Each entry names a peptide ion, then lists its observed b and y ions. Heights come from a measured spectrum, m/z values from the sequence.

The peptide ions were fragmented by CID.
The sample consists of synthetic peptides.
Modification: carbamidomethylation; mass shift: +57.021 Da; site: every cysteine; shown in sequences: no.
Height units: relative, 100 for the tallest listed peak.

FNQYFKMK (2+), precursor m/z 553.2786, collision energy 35
262.119	47	b2
277.162	2	y4++
278.153	34	y2
390.177	27	b3
406.248	25	y3
414.706	2	b6++
422.723	9	y6++
479.744	76	y7++
480.226	76	b7++
553.241	1	b4
553.317	1	y4
700.309	17	b5
716.380	88	y5
828.404	18	b6
844.439	100	y6
958.482	12	y7
959.444	43	b7

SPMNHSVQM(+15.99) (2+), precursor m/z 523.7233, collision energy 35
166.053	31	y1
185.092	4	b2
284.121	1	b5++
294.112	36	y2
309.139	1	y5++
316.133	1	b3
366.161	1	y6++
377.171	1	b7++
393.180	4	y3
430.175	3	b4
431.681	22	y7++
441.200	17	b8++
480.207	25	y8++
480.212	25	y4
567.234	11	b5
617.271	6	y5
654.266	8	b6
731.314	10	y6
753.335	74	b7
862.355	8	y7
881.393	100	b8

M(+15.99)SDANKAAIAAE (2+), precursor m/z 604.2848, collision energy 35
219.098	11	y2
235.075	1	b2
290.135	12	y3
332.142	1	b6++
350.102	2	b3
367.661	1	b7++
403.179	9	b8++
403.219	9	y4
421.139	3	b4
429.738	1	y9++
459.721	8	b9++
474.256	17	y5
487.251	3	y10++
495.240	72	b10++
530.758	100	b11++
530.767	100	y11++
535.182	4	b5
545.293	2	y6
663.277	3	b6
673.388	2	y7
734.314	5	b7
787.431	4	y8
805.351	18	b8
858.468	3	y9
918.435	53	b9
973.495	2	y10
989.472	32	b10
1060.509	5	b11
1060.527	5	y11

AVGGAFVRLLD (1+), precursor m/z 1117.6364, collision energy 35
356.193	1	b5
503.261	5	b6
516.314	2	y4
602.330	4	b7
615.382	2	y5
758.431	31	b8
762.451	2	y6
833.488	3	y7
871.515	23	b9
890.509	5	y8
947.531	9	y9
984.599	100	b10
1046.599	3	y10

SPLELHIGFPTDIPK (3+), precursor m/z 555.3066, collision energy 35
179.128	1	y3++
185.092	5	b2
244.166	9	y2
287.166	1	y5++
298.176	5	b3
335.692	26	y6++
339.184	7	b6++
357.250	13	y3
395.727	6	b7++
409.226	7	y7++
424.237	11	b8++
427.219	10	b4
437.737	1	y8++
472.277	2	y4
494.279	23	y9++
497.771	16	b9++
540.303	5	b5
546.298	4	b10++
562.809	4	y10++
573.324	5	y5
596.822	1	b11++
619.351	17	y11++
654.335	24	b12++
670.377	51	y6
677.362	20	b6
683.872	20	y12++
710.877	3	b13++
740.414	100	y13++
759.404	1	b14++
788.940	9	y14++
790.446	4	b7
817.445	8	y7
847.467	6	b8
874.467	27	y8
987.551	5	y9
994.536	12	b9
1124.610	1	y10
1192.636	1	b11
1237.694	1	y11
1307.663	1	b12
1420.747	1	b13

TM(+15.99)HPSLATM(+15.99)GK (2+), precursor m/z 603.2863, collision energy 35
204.134	2	y2
249.090	8	b2
262.131	1	y5++
342.163	1	b6++
351.170	2	y3
362.189	1	y7++
377.681	1	b7++
386.149	25	b3
410.715	5	y8++
428.205	1	b8++
452.217	6	y4
479.245	73	y9++
483.202	1	b4
523.254	6	y5
530.234	2	b10++
552.762	5	y10++
636.339	4	y6
683.318	4	b6
723.371	9	y7
754.355	7	b7
820.423	100	y8
855.403	2	b8
957.482	34	y9
1002.438	2	b9
1059.460	3	b10

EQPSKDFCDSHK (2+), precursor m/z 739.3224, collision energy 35
258.108	2	b2
284.172	1	y2
355.161	1	b3
371.204	13	y3
442.193	1	b4
486.231	6	y4
554.224	3	b9++
562.245	3	y9++
597.740	1	b10++
610.772	100	y10++
646.261	7	y5
666.270	33	b11++
674.801	27	y11++
685.315	15	b6
793.330	13	y6
832.384	3	b7
908.357	20	y7
992.414	1	b8
1036.452	1	y8
1107.441	11	b9
1123.484	1	y9
1194.473	2	b10
1220.536	19	y10
1331.532	5	b11

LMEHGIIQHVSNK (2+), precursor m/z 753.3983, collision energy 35
245.132	3	b2
261.156	3	y2
341.173	2	b6++
348.188	24	y3
374.174	4	b3
413.233	3	y7++
447.256	16	y4
498.285	1	y9++
511.233	18	b4
530.274	7	b9++
566.815	100	y10++
568.255	17	b5
579.808	21	b10++
584.315	28	y5
623.324	10	b11++
631.336	28	y11++
680.346	37	b12++
681.339	53	b6
696.856	25	y12++
712.374	32	y6
794.423	45	b7
825.458	58	y7
922.482	27	b8
938.542	22	y8
995.563	77	y9
1059.540	24	b9
1132.622	17	y10
1158.609	54	b10
1245.641	11	b11
1261.665	7	y11
1359.684	3	b12
1392.705	1	y12

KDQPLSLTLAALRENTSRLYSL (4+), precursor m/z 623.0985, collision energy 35
219.134	7	y2
235.124	1	b4++
244.129	2	b2
291.666	1	b5++
326.195	2	y5++
335.182	1	b6++
369.711	1	y6++
372.188	7	b3
391.724	2	b7++
413.554	1	y10+++
442.248	15	b8++
451.249	1	y11+++
469.241	4	b4
469.949	6	b13+++
477.256	3	y8++
495.281	2	y4
498.790	41	b9++
534.308	34	b10++
536.302	19	y14+++
541.777	4	y9++
569.827	50	b11++
569.984	50	y15+++
582.325	7	b5
584.660	21	b16+++
607.679	9	y16+++
626.369	2	b12++
636.690	2	y17+++
651.382	6	y5
665.704	5	b18+++
669.357	7	b6
674.385	2	y18+++
676.370	54	y11++
703.399	50	b19+++
706.735	4	y19+++
711.889	100	y12++
738.414	32	y6
747.407	73	y13++
749.422	23	y20+++
757.753	50	b20+++
768.941	4	b14++
782.441	15	b7
803.949	37	y14++
825.962	3	b15++
839.462	8	y7
854.473	19	y15++
876.486	3	b16++
883.488	13	b8
911.015	1	y16++
953.505	1	y8
954.531	6	y17++
996.572	3	b9
1054.595	1	b19++
1059.599	1	y19++
1067.609	1	b10
1082.548	2	y9
1123.629	1	y20++
1136.126	1	b20++
1138.647	1	b11
1179.642	1	b21++
1251.731	1	b12

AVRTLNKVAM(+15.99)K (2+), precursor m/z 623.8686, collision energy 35
271.176	1	b5++
294.148	1	y2
296.678	1	y5++
327.214	1	b3
328.198	1	b6++
365.185	3	y3
392.245	1	b7++
410.241	1	y7++
428.262	1	b4
441.780	1	b8++
460.765	1	y8++
464.254	1	y4
477.298	1	b9++
538.816	1	y9++
541.346	1	b5
550.816	3	b10++
588.350	1	y10++
592.349	100	y5
655.389	2	b6
706.392	1	y6
783.484	4	b7
819.476	1	y7
882.552	6	b8
920.523	1	y8
953.589	4	b9
1076.625	1	y9
1100.625	1	b10

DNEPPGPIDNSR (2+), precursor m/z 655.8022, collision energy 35
230.077	1	b2
262.151	1	y2
359.120	6	b3
376.194	1	y3
379.693	1	y7++
428.220	3	y8++
456.173	1	b4
476.746	100	y9++
491.221	4	y4
541.267	4	y10++
553.225	1	b5
598.289	1	y11++
604.305	1	y5
610.247	2	b6
701.358	4	y6
707.299	1	b7
758.379	1	y7
820.384	2	b8
855.432	7	y8
935.411	1	b9
952.485	12	y9
1049.453	1	b10
1081.527	1	y10
1136.485	1	b11

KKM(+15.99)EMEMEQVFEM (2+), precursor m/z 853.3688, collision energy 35
257.197	1	b2
279.101	3	y2
397.183	3	b6++
404.233	1	b3
426.169	7	y3
525.238	6	y4
527.224	3	b8++
533.275	4	b4
591.254	8	b9++
640.788	19	b10++
653.296	11	y5
664.316	11	b5
714.322	54	b11++
778.843	90	b12++
782.339	10	y6
789.321	100	y12++
793.358	18	b6
913.379	3	y7
924.399	13	b7
1042.422	7	y8
1053.441	9	b8
1173.463	2	y9
1181.500	14	b9
1280.568	35	b10
1302.505	1	y10
1427.637	11	b11
1449.541	2	y11
1556.679	1	b12
1577.635	3	y12

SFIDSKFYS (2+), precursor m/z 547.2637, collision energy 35
235.108	54	b2
269.113	9	y2
316.158	1	y5++
348.192	19	b3
416.182	3	y3
430.213	18	y7++
463.219	10	b4
494.742	31	b8++
503.748	3	y8++
550.251	1	b5
631.309	17	y5
678.346	5	b6
746.336	69	y6
825.414	21	b7
859.420	100	y7
988.477	35	b8
1006.488	1	y8